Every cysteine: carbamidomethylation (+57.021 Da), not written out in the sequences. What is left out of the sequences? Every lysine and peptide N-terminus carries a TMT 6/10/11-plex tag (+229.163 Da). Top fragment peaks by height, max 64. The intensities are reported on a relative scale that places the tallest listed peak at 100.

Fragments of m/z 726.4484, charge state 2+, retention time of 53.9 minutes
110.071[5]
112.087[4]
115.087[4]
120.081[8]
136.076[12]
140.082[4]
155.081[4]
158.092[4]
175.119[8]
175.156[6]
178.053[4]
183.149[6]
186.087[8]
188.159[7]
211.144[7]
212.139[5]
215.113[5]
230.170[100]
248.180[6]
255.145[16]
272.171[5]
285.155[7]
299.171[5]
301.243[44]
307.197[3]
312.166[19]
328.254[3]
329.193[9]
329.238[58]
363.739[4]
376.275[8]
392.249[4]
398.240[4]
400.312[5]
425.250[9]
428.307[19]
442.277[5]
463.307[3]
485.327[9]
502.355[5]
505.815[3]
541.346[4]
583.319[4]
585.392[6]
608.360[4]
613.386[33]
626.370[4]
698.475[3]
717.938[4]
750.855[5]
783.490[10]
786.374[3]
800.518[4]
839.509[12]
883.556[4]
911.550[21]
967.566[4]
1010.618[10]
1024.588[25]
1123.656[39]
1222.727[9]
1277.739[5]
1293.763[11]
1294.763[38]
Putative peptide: VVGQLGQVLGPR [very high]
Chemical formula: C62[13C]4H115N18[15N]O17; Monoisotopic mass: 1450.8823 Da; Precursor error: -0.0 ppm; Bond coverage: 10 of 11; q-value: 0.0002; Precursor neutral mass: 1450.882 Da
Identified fragments: y1 at 175.119; y2 at 272.171; y3 at 329.193; y4 at 442.277; y5 at 541.346; y8 at 839.509; y9 at 967.566; y10 at 1024.588; y11 at 1123.656; b1 at 329.238; b2 at 428.307; b3 at 485.327; b4 at 613.386; b6 at 783.490; b7 at 911.550; b8 at 1010.618; y1-17 at 158.092; y2-17 at 255.145; y3-17 at 312.166; y4-17 at 425.250; a1 at 301.243; a2 at 400.312; a4 at 585.392; a7 at 883.556; precursor-17^2 at 717.938; GP internal at 155.081; GQ internal at 186.087; VGQ internal at 285.155; GQL internal at 299.171; VGQL internal at 398.240; imm. R-17 at 112.087; cleaved tag at 230.170

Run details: Peptides were generated by digestion with trypsin.